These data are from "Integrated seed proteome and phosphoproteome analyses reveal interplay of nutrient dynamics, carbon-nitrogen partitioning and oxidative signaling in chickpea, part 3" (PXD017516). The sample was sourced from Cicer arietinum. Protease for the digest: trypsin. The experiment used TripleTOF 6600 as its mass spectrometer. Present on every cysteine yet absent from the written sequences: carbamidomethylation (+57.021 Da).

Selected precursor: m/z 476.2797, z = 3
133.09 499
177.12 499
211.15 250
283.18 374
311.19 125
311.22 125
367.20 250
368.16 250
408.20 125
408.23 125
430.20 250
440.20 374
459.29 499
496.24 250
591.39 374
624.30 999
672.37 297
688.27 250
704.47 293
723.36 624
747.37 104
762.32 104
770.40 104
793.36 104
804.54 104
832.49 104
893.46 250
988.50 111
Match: IPPIIGLVQEGYK
Match probability: 99%
Next best: none found
Monoisotopic mass: 1425.8232 Da
Mass error: -4.1 ppm
Backbone bonds with an ion: 6 of 12
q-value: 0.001
Source protein: Ectonucleotide pyrophosphatase/phosphodiesterase family member 1-like (LOC101507998, A0A1S3EG26)
Protein positions: 376-388
Fragment assignments: 367.20 -> y(3); 496.24 -> y(4); 591.39 -> b(6); 624.30 -> y(5); 704.47 -> b(7); 723.36 -> y(6); 893.46 -> y(8)